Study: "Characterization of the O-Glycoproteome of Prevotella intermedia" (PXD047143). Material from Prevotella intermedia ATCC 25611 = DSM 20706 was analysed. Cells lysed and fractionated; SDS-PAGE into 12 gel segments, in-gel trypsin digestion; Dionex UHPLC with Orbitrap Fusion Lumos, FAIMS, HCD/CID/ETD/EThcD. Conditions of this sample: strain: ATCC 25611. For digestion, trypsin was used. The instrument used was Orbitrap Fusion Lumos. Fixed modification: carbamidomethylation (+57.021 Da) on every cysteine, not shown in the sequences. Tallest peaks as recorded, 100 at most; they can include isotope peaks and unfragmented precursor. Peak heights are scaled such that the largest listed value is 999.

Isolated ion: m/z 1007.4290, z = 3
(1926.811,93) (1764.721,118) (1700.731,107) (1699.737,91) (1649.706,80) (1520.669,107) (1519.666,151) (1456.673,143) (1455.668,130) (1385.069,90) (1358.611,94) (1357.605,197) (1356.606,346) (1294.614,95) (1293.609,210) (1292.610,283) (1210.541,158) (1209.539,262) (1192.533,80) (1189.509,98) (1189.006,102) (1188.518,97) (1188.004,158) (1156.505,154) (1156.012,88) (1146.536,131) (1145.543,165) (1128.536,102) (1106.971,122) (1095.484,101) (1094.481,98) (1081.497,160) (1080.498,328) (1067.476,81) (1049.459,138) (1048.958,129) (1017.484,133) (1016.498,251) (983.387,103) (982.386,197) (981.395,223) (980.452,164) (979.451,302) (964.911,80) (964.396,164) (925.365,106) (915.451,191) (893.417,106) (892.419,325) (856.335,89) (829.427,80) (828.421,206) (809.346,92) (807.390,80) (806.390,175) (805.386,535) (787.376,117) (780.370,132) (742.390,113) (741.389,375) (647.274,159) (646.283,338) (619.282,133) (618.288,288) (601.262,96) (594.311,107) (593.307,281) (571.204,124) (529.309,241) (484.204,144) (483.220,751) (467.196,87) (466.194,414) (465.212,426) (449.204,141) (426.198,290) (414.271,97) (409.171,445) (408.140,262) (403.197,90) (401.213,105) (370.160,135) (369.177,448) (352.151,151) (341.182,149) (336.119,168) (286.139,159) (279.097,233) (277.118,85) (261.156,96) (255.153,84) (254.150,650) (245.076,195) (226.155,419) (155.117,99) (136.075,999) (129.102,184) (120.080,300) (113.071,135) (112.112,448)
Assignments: y2 +NK = 261.16, y4 +GM(ox) = 465.21, y5 +K = 593.31, y7 +PD = 805.39, y7^2+ = 403.20, y8 +S = 892.42, y9 +S = 979.45, y10 +T = 1080.50, y11 +E = 1209.54, y12 +F = 1356.61, y13 +Y = 1519.67, y16 +YDE = 1926.81, y18^2+ +GL = 1048.96, y20^2+ +YD = 1188.00, b2 +(+26)-IN = 254.15, b3 +D = 369.18, b4 +G = 426.20, b5 +G = 483.22, b6 +Y = 646.28, b7 +Y = 809.35, b9 +DG = 981.40, b10 +L = 1094.48, y1-H2O = 129.10, y4-CH4SO = 401.21, y5-CH4SO = 529.31, y7-CH4SO = 741.39, y7-H2O = 787.38, y8-CH4SO = 828.42, y9-CH4SO = 915.45, y10-CH4SO = 1016.50, y11-CH4SO = 1145.54, y12-CH4SO = 1292.61, y13-CH4SO = 1455.67, y15-CH4SO = 1699.74, y20-CH4SO^2+ = 1156.01, b3-NH3 = 352.15, b4-NH3 = 409.17, b5-NH3 = 466.19, a1 = 112.11, a2 = 226.16, a3 = 341.18, a6 = 618.29, internal DE = 245.08, internal FE = 277.12, internal YD = 279.10, internal DGL = 286.14, internal YDG = 336.12, internal YDE = 408.14, internal YDGL = 449.20, internal YDEY = 571.20, Imm-F = 120.08, Imm-Y = 136.08, b2 isotope = 255.15, b5-NH3 isotope = 467.20, y5 isotope = 594.31, y7-CH4SO isotope = 742.39, y7 isotope = 806.39, y7 2nd isotope = 807.39, y8-CH4SO isotope = 829.43, y8 isotope = 893.42, y9 isotope = 980.45, y18^2+ isotope = 1049.46, y10 isotope = 1081.50, b10 isotope = 1095.48, y20-CH4SO^2+ isotope = 1156.51, y11 isotope = 1210.54, y12-CH4SO isotope = 1293.61, y12-CH4SO 2nd isotope = 1294.61, y12 isotope = 1357.61, y12 2nd isotope = 1358.61, y13-CH4SO isotope = 1456.67, y13 isotope = 1520.67, y15-CH4SO isotope = 1700.73
Plausible peptides:
1) (+26)-INDGGYYDGLYDEYFETSSPDKGM(ox)NK - probable
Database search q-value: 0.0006
Stretches of unproven order: I1-N2, Y11-E13, P20-D21, G23-M24, N25-K26